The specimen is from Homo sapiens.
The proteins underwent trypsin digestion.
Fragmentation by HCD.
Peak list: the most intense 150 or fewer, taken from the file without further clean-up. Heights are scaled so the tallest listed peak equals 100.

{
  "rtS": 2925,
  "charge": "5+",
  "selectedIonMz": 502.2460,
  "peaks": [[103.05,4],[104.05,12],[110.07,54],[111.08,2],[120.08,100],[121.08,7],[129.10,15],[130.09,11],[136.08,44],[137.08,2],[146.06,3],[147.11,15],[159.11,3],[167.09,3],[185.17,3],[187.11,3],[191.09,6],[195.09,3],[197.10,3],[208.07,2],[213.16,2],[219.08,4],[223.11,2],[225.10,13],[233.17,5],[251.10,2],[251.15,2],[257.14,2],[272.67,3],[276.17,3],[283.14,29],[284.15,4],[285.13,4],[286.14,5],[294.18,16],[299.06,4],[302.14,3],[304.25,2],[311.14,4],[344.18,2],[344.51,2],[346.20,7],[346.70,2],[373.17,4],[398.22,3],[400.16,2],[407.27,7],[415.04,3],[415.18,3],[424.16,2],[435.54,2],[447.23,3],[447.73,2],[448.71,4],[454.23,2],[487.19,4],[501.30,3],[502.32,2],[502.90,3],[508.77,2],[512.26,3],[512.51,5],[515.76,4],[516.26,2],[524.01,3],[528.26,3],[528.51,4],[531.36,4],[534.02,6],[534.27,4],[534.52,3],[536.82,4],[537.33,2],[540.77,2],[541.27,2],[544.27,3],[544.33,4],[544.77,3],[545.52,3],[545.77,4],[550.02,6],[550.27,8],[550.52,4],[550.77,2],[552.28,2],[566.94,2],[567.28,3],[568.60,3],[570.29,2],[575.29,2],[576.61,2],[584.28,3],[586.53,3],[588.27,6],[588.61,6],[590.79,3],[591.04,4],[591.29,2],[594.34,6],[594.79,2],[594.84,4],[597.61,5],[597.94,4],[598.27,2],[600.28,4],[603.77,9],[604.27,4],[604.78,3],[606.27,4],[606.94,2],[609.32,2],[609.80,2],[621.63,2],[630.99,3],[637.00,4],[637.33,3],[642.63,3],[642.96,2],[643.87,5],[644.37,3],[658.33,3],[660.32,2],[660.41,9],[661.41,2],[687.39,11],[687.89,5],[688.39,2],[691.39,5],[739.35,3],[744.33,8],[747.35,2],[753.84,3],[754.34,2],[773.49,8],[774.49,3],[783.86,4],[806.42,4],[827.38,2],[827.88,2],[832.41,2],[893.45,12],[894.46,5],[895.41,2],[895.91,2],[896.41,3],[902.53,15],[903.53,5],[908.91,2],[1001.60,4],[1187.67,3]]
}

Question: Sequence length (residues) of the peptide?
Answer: The peptide has 21 residues.

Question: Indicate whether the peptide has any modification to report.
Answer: Yes, this peptide has oxidation on M5.

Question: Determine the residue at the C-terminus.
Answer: K, that is, lysine.

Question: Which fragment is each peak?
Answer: y1 +K (147.11), y2 +F (294.18), y3 +L (407.27), y4 +H (544.33), y4 2+ (272.67), y5 +F (691.39), y5 2+ (346.20), y6 +D (806.42), y7 +S (893.45), y7 2+ (447.23), y8 2+ +H (515.76), y8 3+ (344.18), y9 2+ +G (544.27), y10 2+ +T (594.79), y16 3+ (609.32), y17 3+ +M(+15.99) (658.33), b2 +FY (311.14), b10 2+ (603.77), b11 2+ +L (660.32), b13 2+ +TG (739.35), b16 2+ +HSD (908.91), b16 3+ (606.27), y1-H2O (129.10), y1-NH3 (130.09), y2-H2O (276.17), a2 (283.14), internal GH-CO (167.09), internal GH (195.09), internal SH-CO (197.10), internal YS-CO (223.11), internal SH (225.10), internal YS (251.10), internal HL (251.15), internal FH-CO (257.14), internal FH (285.13), internal GDL (286.14), internal FHL (398.22), internal DFH (400.16), internal HSDF (487.19), internal PGDLTG (541.27), Imm-M (104.05), Imm-H (110.07), Imm-F (120.08), Imm-Y (136.08), Imm-H iso1 (111.08), Imm-F iso1 (121.08), Imm-Y iso1 (137.08), a2 iso1 (284.15), y8 3+ iso1 (344.51), y5 2+ iso1 (346.70), y7 2+ iso1 (447.73), y8 2+ iso1 (516.26), y9 2+ iso1 (544.77), b10 2+ iso1 (604.27), b10 2+ iso2 (604.78), y7 iso1 (894.46)

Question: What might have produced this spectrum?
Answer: {"FYSHM(+15.99)VRPGDLTGHSDFHLFK": "firm, 99%"}